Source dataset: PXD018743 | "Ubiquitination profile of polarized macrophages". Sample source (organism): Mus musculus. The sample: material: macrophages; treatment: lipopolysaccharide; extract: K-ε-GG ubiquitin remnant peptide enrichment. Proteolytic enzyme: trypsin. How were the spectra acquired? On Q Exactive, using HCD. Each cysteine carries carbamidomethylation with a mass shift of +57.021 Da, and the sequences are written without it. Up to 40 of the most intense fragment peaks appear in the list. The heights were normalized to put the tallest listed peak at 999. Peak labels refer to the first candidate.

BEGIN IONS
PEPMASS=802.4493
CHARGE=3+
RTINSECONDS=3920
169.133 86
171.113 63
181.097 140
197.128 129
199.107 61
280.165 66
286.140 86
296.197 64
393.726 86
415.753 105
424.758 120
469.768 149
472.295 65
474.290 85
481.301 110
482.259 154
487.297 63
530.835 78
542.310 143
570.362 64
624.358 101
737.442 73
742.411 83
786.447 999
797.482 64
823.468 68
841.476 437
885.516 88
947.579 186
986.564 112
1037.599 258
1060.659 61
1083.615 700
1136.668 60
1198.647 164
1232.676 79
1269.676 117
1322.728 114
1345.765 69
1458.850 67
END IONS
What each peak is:
mz,ion
169.133,int VP-28
171.113,int LG
181.097,int PT-18
197.128,int VP
199.107,int PT
286.140,int LGD
296.197,int VPV
393.726,y7(2+)
469.768,b8(2+)
482.259,int PVVAD
542.310,y10(2+)
570.362,b4
742.411,b6
786.447,y7
823.468,b7-18
841.476,b7
885.516,y8
986.564,y9
1037.599,b9
1083.615,y10
1136.668,b10
1198.647,y11
1269.676,y12
1322.728,b12
Candidate sequences: {"K[GG]TLLGDVPVVADPTVPNVTVTR": "firm, 99%"}
Modified residues: a diglycine remnant of ubiquitin on K1
Mass error: -2.7 ppm
Bonds covered: 11 of 21
Taxon: Mus musculus
Residues whose order the peaks leave open: K1-L4, G5-D6, P16-R22
Likely also present: RLVHLQTLVLNGNPLLHAQLR, charge 3, m/z 802.48; its peaks: y4 487.297, y5 624.358, y6 737.442, y8 947.579, b9 1060.659, y12 1345.765, b13 1458.850